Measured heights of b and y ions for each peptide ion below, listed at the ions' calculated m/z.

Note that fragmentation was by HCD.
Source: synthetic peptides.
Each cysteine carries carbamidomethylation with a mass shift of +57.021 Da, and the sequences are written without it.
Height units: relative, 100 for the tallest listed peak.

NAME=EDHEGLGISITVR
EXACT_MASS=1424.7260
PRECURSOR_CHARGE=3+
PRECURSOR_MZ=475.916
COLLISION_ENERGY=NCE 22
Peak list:
(175.12 | 2) (y1)
(188.12 | 1) (y3^2+)
(244.66 | 6) (y4^2+)
(274.19 | 6) (y2)
(288.18 | 19) (y5^2+)
(344.72 | 4) (y6^2+)
(369.66 | 3) (b7^2+)
(373.23 | 1) (y7^2+)
(375.24 | 60) (y3)
(382.14 | 1) (b3)
(426.20 | 5) (b8^2+)
(469.71 | 8) (b9^2+)
(488.32 | 29) (y4)
(511.18 | 1) (b4)
(568.20 | 2) (b5)
(575.35 | 100) (y5)
(576.78 | 1) (b11^2+)
(681.28 | 9) (b6)
(688.44 | 3) (y6)
(738.31 | 63) (b7)
(745.46 | 4) (y7)
(851.39 | 23) (b8)
(938.42 | 7) (b9)

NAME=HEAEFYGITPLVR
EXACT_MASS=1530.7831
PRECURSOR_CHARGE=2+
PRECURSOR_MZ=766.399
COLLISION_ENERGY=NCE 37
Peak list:
(175.12 | 36) (y1)
(267.11 | 100) (b2)
(274.19 | 5) (y2)
(338.15 | 16) (b3)
(387.27 | 1) (y3)
(467.19 | 21) (b4)
(484.32 | 23) (y4)
(524.74 | 1) (b9^2+)
(585.37 | 10) (y5)
(614.26 | 8) (b5)
(698.46 | 6) (y6)
(755.48 | 39) (y7)
(777.32 | 4) (b6)
(834.34 | 4) (b7)
(918.54 | 37) (y8)
(947.43 | 2) (b8)
(1065.61 | 37) (y9)
(1194.65 | 22) (y10)
(1265.69 | 69) (y11)
(1394.73 | 33) (y12)

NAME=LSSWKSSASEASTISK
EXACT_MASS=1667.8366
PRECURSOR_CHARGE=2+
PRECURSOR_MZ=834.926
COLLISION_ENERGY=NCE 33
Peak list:
(147.11 | 22) (y1)
(201.12 | 14) (b2)
(234.14 | 59) (y2)
(288.16 | 8) (b3)
(347.23 | 15) (y3)
(448.28 | 11) (y4)
(474.23 | 6) (b4)
(532.26 | 6) (b10^2+)
(535.31 | 19) (y5)
(567.77 | 7) (b11^2+)
(598.31 | 20) (y12^2+)
(606.35 | 18) (y6)
(689.36 | 9) (b6)
(691.35 | 8) (y13^2+)
(734.87 | 9) (y14^2+)
(735.39 | 10) (y7)
(776.39 | 7) (b7)
(778.38 | 15) (y15^2+)
(822.42 | 17) (y8)
(847.43 | 9) (b8)
(893.46 | 17) (y9)
(934.46 | 6) (b9)
(980.49 | 22) (y10)
(1063.51 | 10) (b10)
(1067.52 | 100) (y11)
(1134.54 | 10) (b11)
(1195.62 | 36) (y12)
(1322.62 | 4) (b13)
(1381.70 | 3) (y13)

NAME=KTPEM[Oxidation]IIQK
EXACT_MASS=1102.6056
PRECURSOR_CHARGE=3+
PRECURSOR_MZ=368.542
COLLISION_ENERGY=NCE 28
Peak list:
(147.11 | 89) (y1)
(230.15 | 23) (b2)
(275.17 | 55) (y2)
(302.14 | 18) (b5^2+)
(327.20 | 17) (b3)
(388.26 | 90) (y3)
(437.74 | 12) (y7^2+)
(456.25 | 100) (b4)
(501.34 | 68) (y4)
(603.28 | 33) (b5)
(648.37 | 11) (y5)
(716.36 | 10) (b6)

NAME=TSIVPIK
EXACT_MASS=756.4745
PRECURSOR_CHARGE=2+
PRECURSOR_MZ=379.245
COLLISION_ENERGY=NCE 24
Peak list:
(147.11 | 14) (y1)
(189.09 | 43) (b2)
(260.20 | 3) (y2)
(285.20 | 1) (y5^2+)
(302.17 | 6) (b3)
(328.72 | 3) (y6^2+)
(357.25 | 100) (y3)
(401.24 | 3) (b4)
(456.32 | 49) (y4)
(498.29 | 1) (b5)
(569.40 | 68) (y5)
(656.43 | 47) (y6)

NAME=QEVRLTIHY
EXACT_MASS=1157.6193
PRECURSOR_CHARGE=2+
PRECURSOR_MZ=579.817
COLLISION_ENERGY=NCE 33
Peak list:
(182.08 | 100) (y1)
(319.14 | 11) (y2)
(432.22 | 1) (y3)
(451.27 | 2) (y7^2+)
(489.28 | 5) (b8^2+)
(727.41 | 5) (b6)
(840.49 | 21) (b7)
(901.53 | 2) (y7)